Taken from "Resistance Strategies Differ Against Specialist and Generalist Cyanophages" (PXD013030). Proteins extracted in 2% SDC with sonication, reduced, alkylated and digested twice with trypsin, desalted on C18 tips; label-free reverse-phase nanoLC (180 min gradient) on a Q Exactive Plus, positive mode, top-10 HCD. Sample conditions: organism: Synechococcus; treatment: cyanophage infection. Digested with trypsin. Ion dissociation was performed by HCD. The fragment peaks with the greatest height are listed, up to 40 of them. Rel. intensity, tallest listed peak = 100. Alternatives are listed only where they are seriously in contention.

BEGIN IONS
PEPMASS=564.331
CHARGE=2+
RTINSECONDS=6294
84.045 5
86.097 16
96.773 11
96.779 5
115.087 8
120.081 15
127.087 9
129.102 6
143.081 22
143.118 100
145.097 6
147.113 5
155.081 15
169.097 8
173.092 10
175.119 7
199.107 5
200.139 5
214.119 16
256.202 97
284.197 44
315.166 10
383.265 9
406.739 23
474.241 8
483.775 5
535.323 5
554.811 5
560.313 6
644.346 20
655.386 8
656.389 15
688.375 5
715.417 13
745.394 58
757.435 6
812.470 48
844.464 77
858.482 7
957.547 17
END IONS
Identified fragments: 86.097 (immonium L/I), 143.118 (a1), 175.119 (y1), 256.202 (a2), 284.197 (b2), 383.265 (b3), 474.241 (y4), 644.346 (y6), 745.394 (y7), 844.464 (y8), 957.547 (y9)
Assignment: [+57.0215]-ILVTGIANNR
Conf.: medium
Other candidates: none in contention
Observed mass: 1126.647 Da